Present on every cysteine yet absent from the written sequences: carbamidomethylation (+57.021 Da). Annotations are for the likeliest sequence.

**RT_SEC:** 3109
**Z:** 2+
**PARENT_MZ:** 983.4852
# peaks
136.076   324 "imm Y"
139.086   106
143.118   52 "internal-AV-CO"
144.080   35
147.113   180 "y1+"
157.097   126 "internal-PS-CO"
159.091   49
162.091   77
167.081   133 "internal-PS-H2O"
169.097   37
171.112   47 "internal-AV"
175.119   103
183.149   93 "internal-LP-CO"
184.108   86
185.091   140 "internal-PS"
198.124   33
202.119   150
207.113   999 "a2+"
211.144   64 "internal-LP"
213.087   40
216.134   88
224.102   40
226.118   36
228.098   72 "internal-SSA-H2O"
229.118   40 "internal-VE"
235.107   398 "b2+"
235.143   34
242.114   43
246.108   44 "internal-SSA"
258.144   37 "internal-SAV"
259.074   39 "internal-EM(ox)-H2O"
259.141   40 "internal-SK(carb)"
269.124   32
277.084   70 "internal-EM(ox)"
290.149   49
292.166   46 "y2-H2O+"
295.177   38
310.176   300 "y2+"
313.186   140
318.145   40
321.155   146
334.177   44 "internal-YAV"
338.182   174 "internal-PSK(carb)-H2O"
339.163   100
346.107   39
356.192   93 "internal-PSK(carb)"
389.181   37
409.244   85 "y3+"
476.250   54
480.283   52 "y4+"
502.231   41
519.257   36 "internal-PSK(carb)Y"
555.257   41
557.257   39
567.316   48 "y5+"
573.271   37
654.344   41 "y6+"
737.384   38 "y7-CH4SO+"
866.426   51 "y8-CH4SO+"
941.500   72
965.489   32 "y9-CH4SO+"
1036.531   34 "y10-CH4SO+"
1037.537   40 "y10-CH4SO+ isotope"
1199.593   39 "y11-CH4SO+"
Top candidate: SFLPSK(carb)YAVEM(ox)SSAVYK
Confidence: probable
Chemical formula: C89H136N20O28S
Calculated mass: 1964.9554 Da
Error: +0.2 ppm
Matched intensity: 69%

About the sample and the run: Proteins were digested with trypsin. The spectra were recorded with HCD fragmentation.